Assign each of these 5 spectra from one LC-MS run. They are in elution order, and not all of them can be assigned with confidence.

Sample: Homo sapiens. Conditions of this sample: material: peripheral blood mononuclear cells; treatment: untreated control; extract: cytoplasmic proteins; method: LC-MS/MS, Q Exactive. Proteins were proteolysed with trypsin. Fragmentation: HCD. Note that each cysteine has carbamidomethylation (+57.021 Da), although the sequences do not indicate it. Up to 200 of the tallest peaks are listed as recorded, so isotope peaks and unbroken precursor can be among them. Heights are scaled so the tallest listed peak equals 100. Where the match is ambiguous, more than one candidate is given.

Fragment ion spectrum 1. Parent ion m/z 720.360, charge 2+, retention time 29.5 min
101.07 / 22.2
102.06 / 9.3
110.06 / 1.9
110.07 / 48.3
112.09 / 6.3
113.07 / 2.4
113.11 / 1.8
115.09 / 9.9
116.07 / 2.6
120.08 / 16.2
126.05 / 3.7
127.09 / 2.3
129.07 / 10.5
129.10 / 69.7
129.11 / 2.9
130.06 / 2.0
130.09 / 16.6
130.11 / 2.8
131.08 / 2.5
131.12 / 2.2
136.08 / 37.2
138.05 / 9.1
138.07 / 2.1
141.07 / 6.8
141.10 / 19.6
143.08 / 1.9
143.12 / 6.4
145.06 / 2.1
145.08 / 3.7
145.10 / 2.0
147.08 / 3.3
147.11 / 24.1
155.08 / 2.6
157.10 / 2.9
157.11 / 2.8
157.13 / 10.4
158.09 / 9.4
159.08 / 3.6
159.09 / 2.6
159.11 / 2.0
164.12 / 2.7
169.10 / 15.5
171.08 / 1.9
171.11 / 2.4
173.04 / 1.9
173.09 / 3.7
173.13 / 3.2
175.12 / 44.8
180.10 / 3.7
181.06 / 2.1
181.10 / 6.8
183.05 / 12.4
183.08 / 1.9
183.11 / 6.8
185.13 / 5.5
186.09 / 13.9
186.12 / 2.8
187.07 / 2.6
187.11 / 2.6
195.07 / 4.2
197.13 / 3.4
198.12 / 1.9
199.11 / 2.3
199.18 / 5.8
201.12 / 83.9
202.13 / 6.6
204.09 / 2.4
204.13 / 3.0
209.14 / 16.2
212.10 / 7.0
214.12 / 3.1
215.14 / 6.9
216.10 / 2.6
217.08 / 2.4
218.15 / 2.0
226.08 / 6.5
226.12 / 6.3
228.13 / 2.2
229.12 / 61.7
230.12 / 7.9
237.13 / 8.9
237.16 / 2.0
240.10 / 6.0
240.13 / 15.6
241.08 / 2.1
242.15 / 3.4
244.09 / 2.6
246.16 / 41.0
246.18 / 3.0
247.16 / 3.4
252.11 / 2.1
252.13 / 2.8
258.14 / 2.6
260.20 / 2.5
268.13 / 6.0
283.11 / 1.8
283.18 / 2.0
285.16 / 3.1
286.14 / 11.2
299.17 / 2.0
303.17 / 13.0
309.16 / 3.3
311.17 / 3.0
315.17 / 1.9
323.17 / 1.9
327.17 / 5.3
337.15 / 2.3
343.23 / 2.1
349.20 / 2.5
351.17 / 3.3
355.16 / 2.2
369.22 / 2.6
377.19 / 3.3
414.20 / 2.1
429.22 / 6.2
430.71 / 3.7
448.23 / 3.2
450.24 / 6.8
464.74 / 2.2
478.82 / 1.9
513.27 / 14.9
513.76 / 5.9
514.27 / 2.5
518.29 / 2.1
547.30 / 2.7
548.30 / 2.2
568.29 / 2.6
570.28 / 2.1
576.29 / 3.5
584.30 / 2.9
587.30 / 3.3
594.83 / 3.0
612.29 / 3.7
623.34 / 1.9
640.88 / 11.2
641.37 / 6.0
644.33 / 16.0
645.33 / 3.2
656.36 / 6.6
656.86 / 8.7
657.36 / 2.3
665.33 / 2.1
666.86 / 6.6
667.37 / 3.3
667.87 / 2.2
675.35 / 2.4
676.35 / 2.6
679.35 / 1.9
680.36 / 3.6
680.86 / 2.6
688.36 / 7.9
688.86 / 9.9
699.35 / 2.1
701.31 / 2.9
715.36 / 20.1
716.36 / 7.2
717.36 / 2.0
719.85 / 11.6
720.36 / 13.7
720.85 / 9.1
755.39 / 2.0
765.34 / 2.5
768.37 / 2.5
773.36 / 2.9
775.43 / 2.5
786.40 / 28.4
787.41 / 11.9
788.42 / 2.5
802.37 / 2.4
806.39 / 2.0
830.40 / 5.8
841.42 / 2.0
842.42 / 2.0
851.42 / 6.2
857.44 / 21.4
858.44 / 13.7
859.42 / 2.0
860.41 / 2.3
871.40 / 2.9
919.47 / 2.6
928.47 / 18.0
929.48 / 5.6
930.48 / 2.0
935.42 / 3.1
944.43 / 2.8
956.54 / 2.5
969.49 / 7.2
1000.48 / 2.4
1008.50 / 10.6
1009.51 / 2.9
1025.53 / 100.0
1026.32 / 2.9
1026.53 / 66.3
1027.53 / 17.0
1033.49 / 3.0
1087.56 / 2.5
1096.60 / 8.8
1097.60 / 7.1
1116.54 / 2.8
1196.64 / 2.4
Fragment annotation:
- y1+, 175.12
- y3+, 450.24
- y4+, 587.30
- y5+, 644.33
- y6+, 715.36
- y7+, 786.40
- y8+, 857.44
- y8++, 429.22
- y9+, 928.47
- y9++, 464.74
- y10+, 1025.53
- y10++, 513.27
- b2+, 229.12
- b3+, 286.14
- b4+, 414.20
- y1-H2O+, 157.11
- y1-NH3+, 158.09
- y4-NH3+, 570.28
- y10-NH3+, 1008.50
- b3-H2O+, 268.13
- a2+, 201.12
- a3+, 258.14
- int AA-CO, 115.09
- int AG, 129.07
- int PA-CO, 141.10
- int AA, 143.08
- int LG-CO, 143.12
- int PA, 169.10
- int LG, 171.11
- int GQ, 186.09
- int QP-CO, 198.12
- int AAA, 214.12
- int QP, 226.12
- int PAA, 240.13
- int AAAA, 285.16
- int LGQ, 299.17
- int PAAA, 311.17
- imm. Q, 101.07
- imm. H, 110.07
- imm. R-NH3, 112.09
- imm. F, 120.08
- imm. R, 129.11
- a2+ isotope, 202.13
- b2+ isotope, 230.12
- y10++ isotope, 513.76
- y10++ 2nd isotope, 514.27
- y5+ isotope, 645.33
- y6+ isotope, 716.36
- y8+ isotope, 858.44
- y9+ isotope, 929.48
- y9+ 2nd isotope, 930.48
- y10+ isotope, 1026.53
- y10+ 2nd isotope, 1027.53
Shortlist:
#1 DLGQPAAAAGHFQR as its M+1 isotope, 0.80
#2 DLGQ(deam)PAAAAGHFQR, 0.05

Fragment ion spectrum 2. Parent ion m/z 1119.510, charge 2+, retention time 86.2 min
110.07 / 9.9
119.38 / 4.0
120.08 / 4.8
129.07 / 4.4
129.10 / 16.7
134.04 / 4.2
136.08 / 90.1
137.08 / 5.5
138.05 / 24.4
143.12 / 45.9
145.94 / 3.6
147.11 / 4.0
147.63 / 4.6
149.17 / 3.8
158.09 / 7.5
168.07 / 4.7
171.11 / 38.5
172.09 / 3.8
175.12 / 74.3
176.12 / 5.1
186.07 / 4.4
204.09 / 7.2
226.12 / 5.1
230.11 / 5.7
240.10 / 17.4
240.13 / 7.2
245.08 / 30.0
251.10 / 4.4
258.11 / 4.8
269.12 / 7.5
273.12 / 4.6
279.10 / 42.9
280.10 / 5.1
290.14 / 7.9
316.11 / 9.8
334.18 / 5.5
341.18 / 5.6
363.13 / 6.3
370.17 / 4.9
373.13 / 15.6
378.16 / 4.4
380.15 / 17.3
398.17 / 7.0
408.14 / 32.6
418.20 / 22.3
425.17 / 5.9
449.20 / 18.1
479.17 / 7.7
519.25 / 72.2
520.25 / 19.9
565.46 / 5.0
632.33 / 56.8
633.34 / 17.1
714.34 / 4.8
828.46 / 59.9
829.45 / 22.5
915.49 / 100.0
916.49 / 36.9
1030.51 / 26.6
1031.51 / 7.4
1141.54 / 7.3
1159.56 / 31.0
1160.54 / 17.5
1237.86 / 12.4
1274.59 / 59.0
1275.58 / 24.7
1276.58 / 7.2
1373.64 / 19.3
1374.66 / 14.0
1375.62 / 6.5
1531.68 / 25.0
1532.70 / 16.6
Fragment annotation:
- y1+, 175.12
- y2+, 290.14
- y3+, 418.20
- y4+, 519.25
- y5+, 632.33
- y7+, 828.46
- y8+, 915.49
- y10+, 1159.56
- y11+, 1274.59
- b2+, 171.11
- b3+, 334.18
- b4+, 449.20
- y1-NH3+, 158.09
- y2-NH3+, 273.12
- y10-H2O+, 1141.54
- a2+, 143.12
- int TQ, 230.11
- int EQ-H2O, 240.10
- int DE, 245.08
- int YD-CO, 251.10
- int EQ, 258.11
- int YD, 279.10
- int DEQ, 373.13
- int YDE, 408.14
- imm. Y, 136.08
- imm. Y isotope, 137.08
- y1+ isotope, 176.12
- int YD isotope, 280.10
- y4+ isotope, 520.25
- y5+ isotope, 633.34
- y8+ isotope, 916.49
Shortlist:
#1 AVYDEQGTVDEDSPVLTQDR as its M+1 isotope, 0.55
#2 AVYDEQ(deam)GTVDEDSPVLTQDR, 0.35

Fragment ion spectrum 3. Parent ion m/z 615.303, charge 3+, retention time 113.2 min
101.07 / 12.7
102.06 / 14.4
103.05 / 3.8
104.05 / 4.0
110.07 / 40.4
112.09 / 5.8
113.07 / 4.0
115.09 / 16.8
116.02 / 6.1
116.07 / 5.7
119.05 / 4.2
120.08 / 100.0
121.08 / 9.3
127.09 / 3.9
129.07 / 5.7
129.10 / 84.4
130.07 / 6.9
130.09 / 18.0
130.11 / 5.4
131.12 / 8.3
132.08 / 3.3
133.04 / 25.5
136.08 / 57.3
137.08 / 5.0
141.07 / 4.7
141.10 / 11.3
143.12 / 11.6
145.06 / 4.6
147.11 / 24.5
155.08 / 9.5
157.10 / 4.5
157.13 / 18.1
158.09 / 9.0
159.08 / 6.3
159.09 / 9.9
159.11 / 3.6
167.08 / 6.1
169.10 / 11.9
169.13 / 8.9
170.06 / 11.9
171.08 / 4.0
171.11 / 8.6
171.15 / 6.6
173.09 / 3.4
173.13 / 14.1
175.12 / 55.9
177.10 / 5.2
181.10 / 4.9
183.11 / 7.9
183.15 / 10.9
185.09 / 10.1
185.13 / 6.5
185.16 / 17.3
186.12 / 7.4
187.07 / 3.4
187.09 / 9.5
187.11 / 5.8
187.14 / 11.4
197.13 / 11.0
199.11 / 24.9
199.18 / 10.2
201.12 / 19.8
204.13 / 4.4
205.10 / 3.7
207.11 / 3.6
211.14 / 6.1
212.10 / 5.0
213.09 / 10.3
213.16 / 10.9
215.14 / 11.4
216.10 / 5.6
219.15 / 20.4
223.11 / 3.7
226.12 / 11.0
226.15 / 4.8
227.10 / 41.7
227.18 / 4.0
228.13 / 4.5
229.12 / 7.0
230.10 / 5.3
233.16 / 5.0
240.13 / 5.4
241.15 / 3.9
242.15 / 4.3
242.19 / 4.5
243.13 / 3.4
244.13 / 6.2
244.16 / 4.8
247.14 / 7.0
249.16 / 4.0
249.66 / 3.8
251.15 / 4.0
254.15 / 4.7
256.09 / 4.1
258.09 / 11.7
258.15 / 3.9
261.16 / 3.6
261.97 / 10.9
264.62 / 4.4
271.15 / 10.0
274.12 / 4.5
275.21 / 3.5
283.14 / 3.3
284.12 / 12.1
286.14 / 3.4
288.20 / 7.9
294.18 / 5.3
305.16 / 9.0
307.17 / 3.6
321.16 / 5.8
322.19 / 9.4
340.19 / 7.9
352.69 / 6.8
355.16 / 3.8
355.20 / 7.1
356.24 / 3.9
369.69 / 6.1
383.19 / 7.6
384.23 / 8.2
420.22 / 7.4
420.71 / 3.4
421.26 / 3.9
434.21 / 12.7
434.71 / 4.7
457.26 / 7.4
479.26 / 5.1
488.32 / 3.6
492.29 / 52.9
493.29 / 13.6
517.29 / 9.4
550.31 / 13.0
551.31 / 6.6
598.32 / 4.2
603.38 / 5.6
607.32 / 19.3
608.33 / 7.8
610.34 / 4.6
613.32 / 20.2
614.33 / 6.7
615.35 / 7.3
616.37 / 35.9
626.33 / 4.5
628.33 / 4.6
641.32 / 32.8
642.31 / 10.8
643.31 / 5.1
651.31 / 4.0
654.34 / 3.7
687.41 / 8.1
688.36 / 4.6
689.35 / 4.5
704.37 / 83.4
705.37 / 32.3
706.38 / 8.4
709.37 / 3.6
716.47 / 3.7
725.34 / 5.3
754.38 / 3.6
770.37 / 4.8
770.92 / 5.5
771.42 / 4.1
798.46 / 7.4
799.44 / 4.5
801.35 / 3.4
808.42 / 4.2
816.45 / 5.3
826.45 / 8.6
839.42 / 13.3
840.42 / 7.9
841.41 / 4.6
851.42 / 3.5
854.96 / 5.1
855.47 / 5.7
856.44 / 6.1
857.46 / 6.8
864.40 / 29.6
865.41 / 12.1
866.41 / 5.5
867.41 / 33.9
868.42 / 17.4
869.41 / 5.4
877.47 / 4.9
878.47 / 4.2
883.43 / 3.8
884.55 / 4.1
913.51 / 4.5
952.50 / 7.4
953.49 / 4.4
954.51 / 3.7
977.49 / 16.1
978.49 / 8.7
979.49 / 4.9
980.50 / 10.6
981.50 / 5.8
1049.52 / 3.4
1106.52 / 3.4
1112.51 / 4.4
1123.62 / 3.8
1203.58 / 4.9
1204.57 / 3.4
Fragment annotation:
- y1+, 175.12
- y2+, 322.19
- y3+, 421.26
- y4+, 492.29
- y5+, 607.32
- y6+, 704.37
- y6++, 352.69
- y7+, 864.40
- y8+, 977.49
- y9+, 1106.52
- y10+, 1203.58
- b3+, 271.15
- b4+, 384.23
- b5++, 241.15
- b6+, 641.32
- b6++, 321.16
- b7++, 369.69
- b8+, 867.41
- b8++, 434.21
- b9+, 980.50
- y1-NH3+, 158.09
- y2-NH3+, 305.16
- a4+, 356.24
- a6+, 613.32
- a8+, 839.42
- a9+, 952.50
- int PDA, 284.12
- int DAV, 286.14
- int PEL, 340.19
- int PDAV, 383.19
- imm. E, 102.06
- imm. R-NH3, 112.09
- imm. F, 120.08
- imm. C(cam), 133.04
- imm. F isotope, 121.08
- b8++ isotope, 434.71
- y4+ isotope, 493.29
- y5+ isotope, 608.33
- a6+ isotope, 614.33
- y6+ isotope, 705.37
- y6+ 2nd isotope, 706.38
- a8+ isotope, 840.42
- y7+ isotope, 865.41
- y7+ 2nd isotope, 866.41
- b8+ isotope, 868.42
- b8+ 2nd isotope, 869.41
- y8+ isotope, 978.49
- y8+ 2nd isotope, 979.49
- b9+ isotope, 981.50
- y10+ isotope, 1204.57
Shortlist:
#1 GGRLPCPELCPDAVFR, 0.99
Calculated monoisotopic mass: 1842.8869 Da

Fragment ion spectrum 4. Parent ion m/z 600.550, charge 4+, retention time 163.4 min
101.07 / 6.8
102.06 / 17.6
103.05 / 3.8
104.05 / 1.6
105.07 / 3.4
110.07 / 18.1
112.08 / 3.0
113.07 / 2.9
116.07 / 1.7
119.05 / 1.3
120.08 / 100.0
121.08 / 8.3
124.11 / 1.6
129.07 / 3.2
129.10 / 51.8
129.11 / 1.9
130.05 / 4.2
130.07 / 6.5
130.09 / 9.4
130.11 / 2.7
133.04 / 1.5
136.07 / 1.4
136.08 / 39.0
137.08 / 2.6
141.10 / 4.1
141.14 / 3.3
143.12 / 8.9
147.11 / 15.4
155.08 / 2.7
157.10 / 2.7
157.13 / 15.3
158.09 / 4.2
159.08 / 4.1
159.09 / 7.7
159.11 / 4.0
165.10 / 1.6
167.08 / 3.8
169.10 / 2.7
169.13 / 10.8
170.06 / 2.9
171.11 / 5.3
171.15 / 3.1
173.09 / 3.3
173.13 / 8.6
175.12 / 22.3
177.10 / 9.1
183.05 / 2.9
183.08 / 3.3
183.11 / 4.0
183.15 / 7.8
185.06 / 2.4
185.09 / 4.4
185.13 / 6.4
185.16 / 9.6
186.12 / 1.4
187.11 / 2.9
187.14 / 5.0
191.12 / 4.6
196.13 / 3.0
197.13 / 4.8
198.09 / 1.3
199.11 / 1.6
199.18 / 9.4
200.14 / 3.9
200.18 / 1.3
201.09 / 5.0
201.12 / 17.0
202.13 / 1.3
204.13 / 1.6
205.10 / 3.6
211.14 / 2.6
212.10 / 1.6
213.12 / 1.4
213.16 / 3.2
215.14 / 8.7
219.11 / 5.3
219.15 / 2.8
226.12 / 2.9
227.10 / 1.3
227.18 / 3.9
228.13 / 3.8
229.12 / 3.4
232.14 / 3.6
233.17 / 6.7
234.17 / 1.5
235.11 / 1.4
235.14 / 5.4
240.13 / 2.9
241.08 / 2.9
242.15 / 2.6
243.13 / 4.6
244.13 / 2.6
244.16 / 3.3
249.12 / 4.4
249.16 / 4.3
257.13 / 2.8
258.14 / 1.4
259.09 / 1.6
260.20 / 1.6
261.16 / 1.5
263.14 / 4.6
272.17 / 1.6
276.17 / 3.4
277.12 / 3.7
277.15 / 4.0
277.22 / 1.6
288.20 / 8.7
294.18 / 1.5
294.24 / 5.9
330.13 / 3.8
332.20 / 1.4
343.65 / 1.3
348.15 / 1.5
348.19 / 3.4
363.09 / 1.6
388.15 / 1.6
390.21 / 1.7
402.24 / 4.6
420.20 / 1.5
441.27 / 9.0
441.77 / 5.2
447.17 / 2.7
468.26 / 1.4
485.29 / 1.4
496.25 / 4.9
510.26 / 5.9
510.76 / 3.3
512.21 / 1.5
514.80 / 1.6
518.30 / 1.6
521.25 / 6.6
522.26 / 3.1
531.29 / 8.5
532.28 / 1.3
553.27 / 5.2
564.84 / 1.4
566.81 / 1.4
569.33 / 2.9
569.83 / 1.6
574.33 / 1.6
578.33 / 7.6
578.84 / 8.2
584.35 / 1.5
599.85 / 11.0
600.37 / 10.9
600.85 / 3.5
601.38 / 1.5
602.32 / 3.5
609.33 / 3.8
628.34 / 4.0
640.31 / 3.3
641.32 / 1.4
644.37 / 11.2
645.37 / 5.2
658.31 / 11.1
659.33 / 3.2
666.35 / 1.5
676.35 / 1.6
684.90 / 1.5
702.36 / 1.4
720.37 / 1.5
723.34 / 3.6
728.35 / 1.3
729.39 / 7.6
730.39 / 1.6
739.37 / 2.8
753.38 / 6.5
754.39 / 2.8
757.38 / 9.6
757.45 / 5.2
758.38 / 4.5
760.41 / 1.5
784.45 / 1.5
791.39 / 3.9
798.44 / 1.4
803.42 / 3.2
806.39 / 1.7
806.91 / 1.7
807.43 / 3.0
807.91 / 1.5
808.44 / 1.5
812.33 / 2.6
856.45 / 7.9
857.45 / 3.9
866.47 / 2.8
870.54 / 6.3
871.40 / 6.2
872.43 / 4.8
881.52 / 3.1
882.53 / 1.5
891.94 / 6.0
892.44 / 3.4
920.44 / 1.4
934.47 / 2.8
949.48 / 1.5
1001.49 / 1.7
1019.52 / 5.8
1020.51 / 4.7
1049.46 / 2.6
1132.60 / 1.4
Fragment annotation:
- y1+, 147.11
- y4+, 420.20
- y5+, 521.25
- y6+, 658.31
- y7+, 757.38
- y8+, 856.45
- y9+, 1019.52
- y9++, 510.26
- y10+, 1132.60
- y10++, 566.81
- y11++, 602.32
- b2+, 276.17
- b4+, 518.30
- b6+, 720.37
- b7+, 791.39
- b8+, 920.44
- b9+, 1049.46
- y1-H2O+, 129.10
- y1-NH3+, 130.09
- y2-H2O+, 258.14
- y6-H2O+, 640.31
- y7-H2O+, 739.37
- y9-H2O+, 1001.49
- b3-H2O++, 186.12
- a8+, 892.44
- int AEE, 330.13
- int FAL, 332.20
- int EFA, 348.15
- int ALY, 348.19
- imm. E, 102.06
- imm. H, 110.07
- imm. F, 120.08
- imm. Y, 136.08
- imm. F isotope, 121.08
- imm. Y isotope, 137.08
- y9++ isotope, 510.76
- y5+ isotope, 522.26
- y7+ isotope, 758.38
- y8+ isotope, 857.45
- y9+ isotope, 1020.51
Shortlist:
#1 FKIEN(deam)SAEEFALYVVHTSGEK, 0.90
Calculated monoisotopic mass: 2398.1693 Da

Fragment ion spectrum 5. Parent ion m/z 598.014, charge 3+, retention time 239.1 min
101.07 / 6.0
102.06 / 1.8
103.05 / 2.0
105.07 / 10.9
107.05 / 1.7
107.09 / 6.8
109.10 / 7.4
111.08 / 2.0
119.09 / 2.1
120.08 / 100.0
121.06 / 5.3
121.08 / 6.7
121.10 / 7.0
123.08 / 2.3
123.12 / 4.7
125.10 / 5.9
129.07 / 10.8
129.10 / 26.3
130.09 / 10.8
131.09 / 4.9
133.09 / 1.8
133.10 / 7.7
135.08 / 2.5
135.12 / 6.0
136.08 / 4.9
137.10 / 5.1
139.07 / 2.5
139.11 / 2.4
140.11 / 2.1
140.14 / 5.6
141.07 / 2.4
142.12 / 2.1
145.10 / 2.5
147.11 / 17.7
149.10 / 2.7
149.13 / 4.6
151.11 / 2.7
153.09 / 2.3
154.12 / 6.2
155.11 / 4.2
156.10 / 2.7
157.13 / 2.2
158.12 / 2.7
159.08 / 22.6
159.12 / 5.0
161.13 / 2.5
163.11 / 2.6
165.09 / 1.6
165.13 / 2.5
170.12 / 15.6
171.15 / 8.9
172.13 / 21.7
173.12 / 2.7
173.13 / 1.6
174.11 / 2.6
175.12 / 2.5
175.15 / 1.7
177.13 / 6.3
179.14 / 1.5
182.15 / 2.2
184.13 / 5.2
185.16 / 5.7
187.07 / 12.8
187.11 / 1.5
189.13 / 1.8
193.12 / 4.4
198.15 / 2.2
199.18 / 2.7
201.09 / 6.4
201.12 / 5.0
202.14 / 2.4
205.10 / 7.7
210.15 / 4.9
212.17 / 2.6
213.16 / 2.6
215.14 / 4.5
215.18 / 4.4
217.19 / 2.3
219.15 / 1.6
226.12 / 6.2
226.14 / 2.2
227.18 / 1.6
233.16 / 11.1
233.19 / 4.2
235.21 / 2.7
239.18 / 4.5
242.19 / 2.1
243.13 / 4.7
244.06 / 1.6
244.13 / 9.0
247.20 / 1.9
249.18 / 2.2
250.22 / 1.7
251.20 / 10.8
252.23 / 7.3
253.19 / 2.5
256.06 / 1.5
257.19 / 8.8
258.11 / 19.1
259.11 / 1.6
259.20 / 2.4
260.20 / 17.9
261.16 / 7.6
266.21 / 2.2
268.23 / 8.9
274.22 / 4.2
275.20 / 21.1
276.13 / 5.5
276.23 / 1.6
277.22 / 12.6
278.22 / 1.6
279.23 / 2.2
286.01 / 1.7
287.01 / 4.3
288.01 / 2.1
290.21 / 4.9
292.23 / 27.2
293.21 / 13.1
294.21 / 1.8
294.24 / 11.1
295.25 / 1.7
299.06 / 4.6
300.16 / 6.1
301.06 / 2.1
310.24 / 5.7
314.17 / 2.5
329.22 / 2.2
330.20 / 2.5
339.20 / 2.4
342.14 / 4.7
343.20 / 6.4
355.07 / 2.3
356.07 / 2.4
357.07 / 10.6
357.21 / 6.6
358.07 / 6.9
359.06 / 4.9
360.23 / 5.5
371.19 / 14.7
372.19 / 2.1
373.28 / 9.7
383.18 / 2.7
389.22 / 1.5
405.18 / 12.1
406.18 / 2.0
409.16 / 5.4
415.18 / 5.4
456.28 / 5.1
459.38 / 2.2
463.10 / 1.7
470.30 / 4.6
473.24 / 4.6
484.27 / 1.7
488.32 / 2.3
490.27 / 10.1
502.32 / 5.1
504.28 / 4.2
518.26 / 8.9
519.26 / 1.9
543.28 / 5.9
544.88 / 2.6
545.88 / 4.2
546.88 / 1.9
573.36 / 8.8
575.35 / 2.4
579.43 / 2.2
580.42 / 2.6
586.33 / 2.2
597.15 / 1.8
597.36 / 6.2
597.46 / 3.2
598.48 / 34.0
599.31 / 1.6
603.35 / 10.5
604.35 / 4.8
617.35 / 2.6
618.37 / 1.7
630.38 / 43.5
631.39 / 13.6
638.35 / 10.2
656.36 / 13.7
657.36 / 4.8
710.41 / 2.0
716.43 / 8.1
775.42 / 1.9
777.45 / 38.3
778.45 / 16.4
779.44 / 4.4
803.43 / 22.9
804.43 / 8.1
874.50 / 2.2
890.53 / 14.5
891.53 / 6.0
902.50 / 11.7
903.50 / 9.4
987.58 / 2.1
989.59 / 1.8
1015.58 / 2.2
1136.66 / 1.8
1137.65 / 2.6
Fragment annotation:
- y1+, 147.11
- y2+, 260.20
- y3+, 373.28
- y4+, 502.32
- y5+, 573.36
- y6+, 630.38
- y7+, 777.45
- y8+, 890.53
- y9+, 989.59
- y10+, 1136.66
- b2+, 187.07
- b3+, 300.16
- b4+, 415.18
- b5+, 543.28
- b6+, 656.36
- b7+, 803.43
- b8+, 902.50
- b9+, 1015.58
- y1-H2O+, 129.10
- y1-NH3+, 130.09
- y2-H2O+, 242.19
- b6-H2O+, 638.35
- a2+, 159.08
- a8+, 874.50
- a9+, 987.58
- int GAE, 258.11
- int FGA, 276.13
- int AEI, 314.17
- int IDK, 357.21
- int LFV, 360.23
- int GAEI, 371.19
- int LFGA, 389.22
- int FGAE, 405.18
- int IDKL, 470.30
- int KLFV, 488.32
- int DKLF, 504.28
- imm. E, 102.06
- imm. F, 120.08
- imm. F isotope, 121.08
- int GAE isotope, 259.11
- int GAEI isotope, 372.19
- int FGAE isotope, 406.18
- y6+ isotope, 631.39
- b6+ isotope, 657.36
- y7+ isotope, 778.45
- b7+ isotope, 804.43
- y8+ isotope, 891.53
Shortlist:
#1 N(deam)AIDKLFVLFGAEILK, 0.99
Calculated monoisotopic mass: 1791.0182 Da